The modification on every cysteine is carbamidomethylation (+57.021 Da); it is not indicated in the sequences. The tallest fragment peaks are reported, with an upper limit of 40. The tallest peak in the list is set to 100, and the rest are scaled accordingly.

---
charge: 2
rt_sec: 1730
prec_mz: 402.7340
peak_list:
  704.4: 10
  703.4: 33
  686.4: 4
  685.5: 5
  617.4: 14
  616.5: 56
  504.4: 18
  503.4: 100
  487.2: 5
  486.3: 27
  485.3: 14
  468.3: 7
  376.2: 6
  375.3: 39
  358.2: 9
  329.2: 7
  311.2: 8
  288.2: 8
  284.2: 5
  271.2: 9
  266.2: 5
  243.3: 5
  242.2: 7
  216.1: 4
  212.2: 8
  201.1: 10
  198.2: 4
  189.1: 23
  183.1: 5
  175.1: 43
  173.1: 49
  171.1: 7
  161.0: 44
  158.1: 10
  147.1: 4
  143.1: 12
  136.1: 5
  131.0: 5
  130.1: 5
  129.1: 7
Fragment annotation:
- 175.1: y1
- 288.2: y2
- 375.3: y3
- 503.4: y4
- 616.5: y5
- 703.4: y6
- 189.1: b2
- 158.1: y1-NH3
- 271.2: y2-NH3
- 358.2: y3-NH3
- 485.3: y4-H2O
- 486.3: y4-NH3
- 685.5: y6-H2O
- 171.1: b2-H2O
- 284.2: b3-H2O
- 161.0: a2
- 376.2: y3 isotope
- 487.2: y4-NH3 isotope
- 504.4: y4 isotope
- 617.4: y5 isotope
- 704.4: y6 isotope
Putative IDs:
  TSIQSLR: confident
Modified residues: none; Calculated mass: 803.4501 Da; Intensity explained: 75%; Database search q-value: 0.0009; Observed mass: 803.453 Da; Residues whose order the peaks leave open: none

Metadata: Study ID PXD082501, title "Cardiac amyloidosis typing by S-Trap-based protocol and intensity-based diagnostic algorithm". Species of origin: Homo sapiens. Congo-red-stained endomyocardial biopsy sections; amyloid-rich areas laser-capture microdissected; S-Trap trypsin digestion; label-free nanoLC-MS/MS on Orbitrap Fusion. Sample details: material: endomyocardial biopsy, amyloid-rich microdissected area; clinical group: cardiac amyloidosis; extract: S-Trap tryptic digest. Protein cleavage by trypsin. Spectra were recorded on Orbitrap Fusion using HCD fragmentation. Fragment m/z values are accurate only to about 0.5.